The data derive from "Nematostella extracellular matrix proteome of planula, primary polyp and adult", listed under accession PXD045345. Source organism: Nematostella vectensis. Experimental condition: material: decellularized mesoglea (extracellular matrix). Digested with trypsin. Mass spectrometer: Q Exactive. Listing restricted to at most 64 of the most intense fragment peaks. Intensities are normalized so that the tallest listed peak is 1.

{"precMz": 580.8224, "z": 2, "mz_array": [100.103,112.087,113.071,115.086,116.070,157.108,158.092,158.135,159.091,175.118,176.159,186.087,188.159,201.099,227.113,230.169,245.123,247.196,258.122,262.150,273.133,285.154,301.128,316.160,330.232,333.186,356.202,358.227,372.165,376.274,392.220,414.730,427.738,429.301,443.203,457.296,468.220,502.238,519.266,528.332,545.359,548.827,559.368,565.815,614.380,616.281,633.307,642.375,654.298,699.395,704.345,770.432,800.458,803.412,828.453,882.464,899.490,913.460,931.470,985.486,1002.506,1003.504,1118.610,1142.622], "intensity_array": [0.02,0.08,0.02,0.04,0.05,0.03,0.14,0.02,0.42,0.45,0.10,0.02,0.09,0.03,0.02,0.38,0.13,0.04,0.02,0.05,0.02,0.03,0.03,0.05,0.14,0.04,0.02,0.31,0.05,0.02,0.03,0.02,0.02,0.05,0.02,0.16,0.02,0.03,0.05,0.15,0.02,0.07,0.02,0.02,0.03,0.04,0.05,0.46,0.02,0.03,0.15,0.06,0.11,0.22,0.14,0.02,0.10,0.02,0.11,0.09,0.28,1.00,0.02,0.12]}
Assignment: (+229.16)-QVANWASR
Conf.: 0.99
Could also be: none found
Formula: C48[13C]4H82N15[15N]O14 | Mass error: +0.1 ppm | Explained intensity: 63% | Bond coverage: 7 of 7 | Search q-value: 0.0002 | Measured neutral mass: 1159.630 Da | Stretches of unproven order: none
Assignments: 175.118 is y1 +R, 262.150 is y2 +S, 333.186 is y3 +A, 519.266 is y4 +W, 633.307 is y5 +N, 704.345 is y6 +A, 803.412 is y7 +V, 358.227 is b1 +(+229.16)-Q, 457.296 is b2 +V, 528.332 is b3 +A, 642.375 is b4 +N, 828.453 is b5 +W, 899.490 is b6 +A, 157.108 is y1-H2O, 158.092 is y1-NH3, 245.123 is y2-NH3, 316.160 is y3-NH3, 502.238 is y4-NH3, 616.281 is y5-NH3, 882.464 is b6-NH3, 330.232 is a1, 429.301 is a2, 614.380 is a4, 800.458 is a5, 186.087 is int. AN, 258.122 is int. WA, 273.133 is int. NW-CO, 285.154 is int. VAN, 301.128 is int. NW, 372.165 is int. ANW, 443.203 is int. ANWA, 112.087 is Imm-R-NH3, 159.091 is Imm-W, 230.169 is whole tag